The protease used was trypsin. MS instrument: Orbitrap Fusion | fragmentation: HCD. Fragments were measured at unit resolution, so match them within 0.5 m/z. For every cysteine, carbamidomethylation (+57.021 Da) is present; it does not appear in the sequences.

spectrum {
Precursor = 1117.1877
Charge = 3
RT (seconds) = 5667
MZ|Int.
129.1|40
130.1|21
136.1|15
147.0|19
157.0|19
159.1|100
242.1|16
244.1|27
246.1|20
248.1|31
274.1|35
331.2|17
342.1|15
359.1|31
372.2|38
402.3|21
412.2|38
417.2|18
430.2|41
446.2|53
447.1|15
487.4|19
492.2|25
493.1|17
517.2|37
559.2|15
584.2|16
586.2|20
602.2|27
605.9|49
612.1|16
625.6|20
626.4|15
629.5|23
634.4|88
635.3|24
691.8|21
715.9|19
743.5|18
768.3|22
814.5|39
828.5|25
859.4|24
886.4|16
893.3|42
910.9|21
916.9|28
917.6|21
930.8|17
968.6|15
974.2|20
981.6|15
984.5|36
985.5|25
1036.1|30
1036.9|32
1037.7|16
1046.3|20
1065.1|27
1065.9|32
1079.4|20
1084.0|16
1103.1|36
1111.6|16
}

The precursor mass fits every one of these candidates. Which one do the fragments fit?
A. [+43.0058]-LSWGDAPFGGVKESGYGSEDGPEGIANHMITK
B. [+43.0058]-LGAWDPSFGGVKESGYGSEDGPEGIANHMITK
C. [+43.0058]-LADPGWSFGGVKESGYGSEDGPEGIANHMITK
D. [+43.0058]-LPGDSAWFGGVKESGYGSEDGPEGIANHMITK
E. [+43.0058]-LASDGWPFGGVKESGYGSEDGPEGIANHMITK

A ([+43.0058]-LSWGDAPFGGVKESGYGSEDGPEGIANHMITK). Series b and y, matched ions: 22 for A, 19 for B, 18 for C, 19 for D and 20 for E.

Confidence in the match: 90%
Peak identities: 159.1 immonium W, 634.4 y12^2, 605.9 y11^2, 893.3 y26^3, 430.2 b3, 129.1 a1 or y1-H2O, 814.5 y7, 372.2 y6^2, 984.5 y9, 248.1 y2, 916.9 y27^3, 244.1 b2, 602.2 b5, 492.2 y4, 828.5 y16^2, 985.5 y9+i, 910.9 b18-H2O^2 or y27-H2O^3, 402.3 a3, 147.0 y1, 157.0 b1, 743.5 y6, 584.2 b5-H2O, 136.1 immonium Y